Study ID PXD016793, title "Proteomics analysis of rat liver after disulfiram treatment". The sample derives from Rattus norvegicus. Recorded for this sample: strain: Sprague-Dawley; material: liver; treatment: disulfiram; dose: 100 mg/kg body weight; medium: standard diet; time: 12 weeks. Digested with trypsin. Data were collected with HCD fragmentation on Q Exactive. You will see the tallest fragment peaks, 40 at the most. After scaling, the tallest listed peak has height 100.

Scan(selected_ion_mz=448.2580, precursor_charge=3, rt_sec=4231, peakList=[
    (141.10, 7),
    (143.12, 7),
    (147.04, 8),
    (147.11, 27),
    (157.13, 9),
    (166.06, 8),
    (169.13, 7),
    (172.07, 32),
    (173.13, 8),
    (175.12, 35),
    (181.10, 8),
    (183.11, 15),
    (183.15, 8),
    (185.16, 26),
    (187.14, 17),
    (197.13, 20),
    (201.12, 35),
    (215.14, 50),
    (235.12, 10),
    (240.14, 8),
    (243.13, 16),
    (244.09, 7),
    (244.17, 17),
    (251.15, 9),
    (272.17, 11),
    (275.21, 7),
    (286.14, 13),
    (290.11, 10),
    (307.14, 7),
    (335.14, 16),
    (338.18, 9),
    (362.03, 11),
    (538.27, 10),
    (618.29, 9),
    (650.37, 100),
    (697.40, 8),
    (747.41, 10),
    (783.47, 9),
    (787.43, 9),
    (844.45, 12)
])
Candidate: LELSLHPHQLR
Match confidence: 90%
Modifications: none | Theoretical neutral mass: 1341.7517 Da | Error: +0.3 ppm | Intensity explained: 34% | Backbone bonds with an ion: 4 of 10 | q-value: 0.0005 | Organism: Rattus norvegicus
Interpreted peaks: 175.12 y1; 650.37 y5; 787.43 y6; 243.13 b2; 215.14 a2; 338.18 internal SLH